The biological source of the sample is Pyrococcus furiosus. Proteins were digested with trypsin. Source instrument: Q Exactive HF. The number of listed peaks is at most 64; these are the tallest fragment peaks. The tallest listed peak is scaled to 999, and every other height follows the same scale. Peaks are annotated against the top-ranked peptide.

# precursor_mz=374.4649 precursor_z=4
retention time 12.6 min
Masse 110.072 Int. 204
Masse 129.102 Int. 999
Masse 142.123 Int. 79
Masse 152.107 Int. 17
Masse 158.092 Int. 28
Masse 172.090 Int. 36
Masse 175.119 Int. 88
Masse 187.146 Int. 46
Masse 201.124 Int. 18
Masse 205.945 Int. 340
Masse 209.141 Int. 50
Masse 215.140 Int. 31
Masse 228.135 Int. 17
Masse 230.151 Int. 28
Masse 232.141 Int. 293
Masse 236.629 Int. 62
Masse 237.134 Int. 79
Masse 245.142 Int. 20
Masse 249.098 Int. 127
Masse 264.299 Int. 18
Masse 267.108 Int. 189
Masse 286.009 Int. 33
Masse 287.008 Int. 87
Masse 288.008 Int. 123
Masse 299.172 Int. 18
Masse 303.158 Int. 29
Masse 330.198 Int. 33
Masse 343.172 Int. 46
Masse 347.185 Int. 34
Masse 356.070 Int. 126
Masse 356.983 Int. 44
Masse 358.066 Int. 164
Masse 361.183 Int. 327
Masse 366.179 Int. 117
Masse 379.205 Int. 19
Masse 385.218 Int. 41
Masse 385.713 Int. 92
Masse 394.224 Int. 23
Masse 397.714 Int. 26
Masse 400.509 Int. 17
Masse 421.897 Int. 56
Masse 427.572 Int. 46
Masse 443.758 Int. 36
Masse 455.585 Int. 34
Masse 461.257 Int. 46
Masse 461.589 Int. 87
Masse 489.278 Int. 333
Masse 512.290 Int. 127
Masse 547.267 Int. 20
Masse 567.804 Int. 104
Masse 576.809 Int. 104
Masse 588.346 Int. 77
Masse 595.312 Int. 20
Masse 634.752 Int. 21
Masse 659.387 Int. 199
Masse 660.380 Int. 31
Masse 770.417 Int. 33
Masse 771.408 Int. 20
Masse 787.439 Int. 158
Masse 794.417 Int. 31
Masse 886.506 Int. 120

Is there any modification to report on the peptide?
No, none to report.

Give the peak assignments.
110.072 imm. H | 158.092 y1-NH3 | 172.090 y3-H2O++ | 175.119 y1 | 187.146 a2 | 209.141 HV-CO internal | 215.140 b2 | 228.135 VQ internal | 230.151 TK internal | 232.141 y2 | 236.629 y4-NH3++ | 237.134 HV internal | 245.142 y4++ | 249.098 EH-H2O internal | 267.108 EH internal | 299.172 VQA internal | 330.198 y6++ | 343.172 y3-H2O | 361.183 y3 | 366.179 EHV internal | 385.218 y7-H2O++ | 385.713 y7-NH3++ | 394.224 y7++ | 427.572 y11+++ | 443.758 y8++ | 461.257 y12+++ | 489.278 y4 | 512.290 y9++ | 567.804 y10-H2O++ | 576.809 y10++ | 588.346 y5 | 659.387 y6 | 770.417 y7-NH3 | 787.439 y7 | 886.506 y8

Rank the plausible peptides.
LTKEHVQAVKEGR
ID confidence: 0.99
Not ruled out: none close

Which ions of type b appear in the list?
b2.